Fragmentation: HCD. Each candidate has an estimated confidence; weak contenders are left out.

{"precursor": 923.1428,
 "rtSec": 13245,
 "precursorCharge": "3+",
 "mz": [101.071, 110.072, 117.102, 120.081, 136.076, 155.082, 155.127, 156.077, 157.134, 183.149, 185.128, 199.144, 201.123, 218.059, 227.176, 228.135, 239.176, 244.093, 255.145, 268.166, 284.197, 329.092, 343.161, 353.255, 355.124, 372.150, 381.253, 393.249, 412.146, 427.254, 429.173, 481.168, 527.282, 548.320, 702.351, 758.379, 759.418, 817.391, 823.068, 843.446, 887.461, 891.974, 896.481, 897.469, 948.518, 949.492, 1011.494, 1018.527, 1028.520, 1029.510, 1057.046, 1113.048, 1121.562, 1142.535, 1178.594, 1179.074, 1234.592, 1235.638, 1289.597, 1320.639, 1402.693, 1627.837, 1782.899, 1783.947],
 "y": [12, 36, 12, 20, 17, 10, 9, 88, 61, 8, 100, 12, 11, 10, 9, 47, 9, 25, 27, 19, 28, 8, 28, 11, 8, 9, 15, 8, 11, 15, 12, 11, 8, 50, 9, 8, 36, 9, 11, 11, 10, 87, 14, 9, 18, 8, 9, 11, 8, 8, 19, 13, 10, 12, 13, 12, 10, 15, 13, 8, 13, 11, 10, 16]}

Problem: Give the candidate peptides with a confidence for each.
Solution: AIVQDQGC(cam)LPGLILFMDHPNPPVVH (confidence 0.99)

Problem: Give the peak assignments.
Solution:
ion	m/z
b2	185.128
y1	156.077
y16^2	891.974
a2	157.134
y5	548.320
internal VQ	228.135
y7	759.418
H immonium	110.072
internal VQD	343.161
b3	284.197
y2	255.145
internal QD	244.093
F immonium	120.081
internal LPG	268.166
y19^2	1057.046
y17^2	948.518
internal LPGL	381.253
y8	896.481
y21^2	1178.594
y12	1402.693
y11	1289.597
internal VV	199.144
Q immonium	101.071
y10	1142.535
internal QDQG	429.173
y15^2	843.446
internal GC(cam)	218.059
b11-H2O	1121.562
internal PG	155.082
internal LI	227.176
y9	1011.494
internal QDQ	372.150
y13^2	758.379
y18^2	1028.520
b5	527.282
internal PPVV	393.249

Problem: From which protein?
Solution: Armadillo repeat-containing protein 1 (ARMC1, Q9NVT9), residues 33 to 57.

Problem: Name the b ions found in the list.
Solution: b2, b3 and b5.

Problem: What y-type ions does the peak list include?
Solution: y1, y2, y5, y7, y8, y9, y10, y11, y12, y13, y15, y16, y17, y18, y19 and y21.

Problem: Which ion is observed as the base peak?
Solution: m/z: 185.128 | Ion: b2 | Description: the first 2 residues (AI), charge 1+